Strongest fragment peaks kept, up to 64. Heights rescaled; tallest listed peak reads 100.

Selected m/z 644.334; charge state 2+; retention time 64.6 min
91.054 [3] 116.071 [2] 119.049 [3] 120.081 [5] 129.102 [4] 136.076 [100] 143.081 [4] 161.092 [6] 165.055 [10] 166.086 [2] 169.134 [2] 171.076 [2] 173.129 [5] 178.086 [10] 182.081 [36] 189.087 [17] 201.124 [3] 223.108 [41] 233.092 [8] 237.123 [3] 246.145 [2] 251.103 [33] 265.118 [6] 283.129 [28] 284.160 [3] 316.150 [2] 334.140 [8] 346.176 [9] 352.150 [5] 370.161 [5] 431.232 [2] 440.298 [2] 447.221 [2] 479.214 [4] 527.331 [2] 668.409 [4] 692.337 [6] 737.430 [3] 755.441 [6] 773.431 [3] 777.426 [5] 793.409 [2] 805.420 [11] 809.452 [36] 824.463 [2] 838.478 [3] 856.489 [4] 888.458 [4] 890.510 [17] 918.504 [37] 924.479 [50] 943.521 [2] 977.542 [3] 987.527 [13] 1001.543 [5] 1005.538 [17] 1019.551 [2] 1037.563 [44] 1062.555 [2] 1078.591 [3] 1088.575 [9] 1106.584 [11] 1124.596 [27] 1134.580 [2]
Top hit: YSLDGRLLSTY
How sure: very strong
Modified residues: none | Bond coverage: 9 of 10 | Neutral mass: 1286.653 Da
Annotated peaks:
136.076 → Imm-Y
161.092 → int ST-CO
171.076 → int ST-H2O
173.129 → int SL-CO
182.081 → y1
189.087 → int ST
201.124 → int SL
223.108 → a2
233.092 → b2-H2O
251.103 → b2
265.118 → y2-H2O
283.129 → y2
316.150 → int SLD
346.176 → b3-H2O
352.150 → y3-H2O
370.161 → y3
440.298 → int GRLL
479.214 → b4
692.337 → b6
777.426 → a7
805.420 → b7
809.452 → y7
890.510 → a8
918.504 → b8
924.479 → y8
977.542 → a9
987.527 → b9-H2O
1005.538 → b9
1019.551 → y9-H2O
1037.563 → y9
1078.591 → a10
1088.575 → b10-H2O
1106.584 → b10
1124.596 → y10

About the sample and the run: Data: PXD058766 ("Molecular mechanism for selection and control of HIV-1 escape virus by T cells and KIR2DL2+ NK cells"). The study's record names Homo sapiens and Human immunodeficiency virus 1. The sample: strain: CD4.221-C*12:02; material: B lymphoblastoid cells; treatment: HIV-1 NL4-3 PolV472A infection; genotype: virus Pol V472A mutant; time: 3 days post infection; extract: HLA class I peptides (W6/32 immunoprecipitation); fraction: even fraction pool. Enzyme field: none; sample not digested. Analysis was carried out on Q Exactive HF.